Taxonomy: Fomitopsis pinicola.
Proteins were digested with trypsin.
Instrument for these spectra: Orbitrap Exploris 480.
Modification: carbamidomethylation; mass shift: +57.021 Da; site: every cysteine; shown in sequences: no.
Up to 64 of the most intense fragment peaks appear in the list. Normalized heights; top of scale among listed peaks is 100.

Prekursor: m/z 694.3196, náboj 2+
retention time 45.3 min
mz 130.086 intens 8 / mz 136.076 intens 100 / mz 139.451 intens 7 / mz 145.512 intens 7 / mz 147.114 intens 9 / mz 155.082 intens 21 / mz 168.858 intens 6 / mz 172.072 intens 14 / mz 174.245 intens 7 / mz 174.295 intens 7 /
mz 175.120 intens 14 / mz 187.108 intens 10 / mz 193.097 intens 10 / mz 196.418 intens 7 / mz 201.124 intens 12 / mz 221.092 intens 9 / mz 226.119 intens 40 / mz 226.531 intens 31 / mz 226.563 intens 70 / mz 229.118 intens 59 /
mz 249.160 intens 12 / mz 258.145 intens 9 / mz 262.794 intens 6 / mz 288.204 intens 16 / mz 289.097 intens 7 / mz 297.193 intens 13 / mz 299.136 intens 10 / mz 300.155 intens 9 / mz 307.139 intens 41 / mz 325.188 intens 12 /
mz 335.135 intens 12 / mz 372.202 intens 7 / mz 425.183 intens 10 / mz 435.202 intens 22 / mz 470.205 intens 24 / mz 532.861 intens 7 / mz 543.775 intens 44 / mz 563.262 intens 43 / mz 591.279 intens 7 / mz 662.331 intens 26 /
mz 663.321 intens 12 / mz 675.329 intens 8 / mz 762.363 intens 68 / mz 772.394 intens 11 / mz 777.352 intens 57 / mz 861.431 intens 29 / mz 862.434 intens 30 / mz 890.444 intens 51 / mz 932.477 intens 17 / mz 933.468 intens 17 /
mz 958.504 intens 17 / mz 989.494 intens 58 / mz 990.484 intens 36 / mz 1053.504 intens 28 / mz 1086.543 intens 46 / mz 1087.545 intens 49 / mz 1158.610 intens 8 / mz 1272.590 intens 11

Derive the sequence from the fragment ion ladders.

Precursor at m/z 694.3196 and 2+, hence neutral mass 1386.625 Da.

Reading from the C-terminal end, the y series starts at water plus a proton (19.018):
y1 147.114: +128.096 = K
y3 435.202: +288.088 = perhaps C(+57.02) + Q (order unknown)
y ion 563.262: +128.060 = perhaps Q, or A + G (order unknown)
y ion 662.331: +99.069 = V
y ion 777.352: +115.021 = D
y ion 890.444: +113.092 = L/I
y ion 1053.504: +163.060 = Y
Beyond the last y ion, up to the whole peptide (MH+): 334.13 = an open gap

b ions, from the N-terminus, starting at a proton (1.007):
b ion 172.072: +171.065 = perhaps G + N (order unknown)
b ion 335.135: +163.063 = Y

Together the steps give <gap 171.065>YYLDV<gap 128.060><gap 288.088>K, with each open stretch written as its mass. Each L may be isoleucine.

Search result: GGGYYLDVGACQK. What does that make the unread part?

171.065 = GGG (calculated 171.064)
128.060 = GA (calculated 128.059)
288.088 = C(+57.02)Q (calculated 288.089)
Whole peptide: calculated 1386.624 Da, measured 1386.625.

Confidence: very high, 99%
Assignments: 136.08 immonium Y | 777.35 y7 | 890.44 y8 | 563.26 y5 | 307.14 a4 | 1053.50 y9 | 662.33 y6 | 435.20 y3 | 172.07 b3 | 335.14 b4 | 147.11 y1 | 258.15 y2-NH3 | 130.09 y1-NH3 | 289.10 int. GAC
Probably co-isolated: IDAPGAVSEEELR, charge 2, m/z 693.35; its peaks: 175.12 y1 | 229.12 b2 | 288.20 y2 | 300.16 b3 | 675.33 y5 | 762.36 y6 | 861.43 y7 | 989.49 y9 | 1086.54 y10